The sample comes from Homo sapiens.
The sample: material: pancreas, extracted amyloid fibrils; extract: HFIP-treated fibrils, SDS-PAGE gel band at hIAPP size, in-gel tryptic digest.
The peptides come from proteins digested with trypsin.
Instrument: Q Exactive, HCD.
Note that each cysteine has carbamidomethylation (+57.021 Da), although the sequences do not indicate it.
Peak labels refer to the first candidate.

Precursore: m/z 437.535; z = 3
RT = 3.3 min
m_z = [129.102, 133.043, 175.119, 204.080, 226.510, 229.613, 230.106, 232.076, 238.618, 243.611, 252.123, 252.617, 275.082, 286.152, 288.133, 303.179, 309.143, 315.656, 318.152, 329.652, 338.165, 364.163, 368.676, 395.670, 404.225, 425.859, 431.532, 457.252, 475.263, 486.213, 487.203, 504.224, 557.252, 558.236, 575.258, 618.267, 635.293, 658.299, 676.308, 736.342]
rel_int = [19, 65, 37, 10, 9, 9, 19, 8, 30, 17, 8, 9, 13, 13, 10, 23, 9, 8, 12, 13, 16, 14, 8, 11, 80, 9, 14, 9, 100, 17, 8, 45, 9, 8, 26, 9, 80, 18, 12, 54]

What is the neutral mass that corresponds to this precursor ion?
Neutral mass: 1309.583 Da; formula: (m/z − 1.00728) × 3.

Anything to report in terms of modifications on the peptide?
No, none to report.

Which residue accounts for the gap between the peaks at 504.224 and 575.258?
A gap of 71.034 fits alanine (A), residue mass 71.037.

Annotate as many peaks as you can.
133.043  immonium C(cam)
175.119  y1
204.080  int. CA-CO
232.076  int. CA
243.611  b4-H2O²⁺
252.617  b4²⁺
275.082  int. CN
286.152  y2-NH3
288.133  b5²⁺
303.179  y2
309.143  y5-H2O²⁺
318.152  y5²⁺
329.652  b6-H2O²⁺
368.676  y6²⁺
404.225  y3
431.532  p-H2O³⁺
457.252  y4-H2O
475.263  y4
486.213  b4-H2O
487.203  b4-NH3
504.224  b4
557.252  b5-H2O
558.236  b5-NH3
575.258  b5
618.267  y5-NH3
635.293  y5
658.299  b6-H2O
676.308  b6
736.342  y6

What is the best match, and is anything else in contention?
KCNTATCATQR (prob. 99%)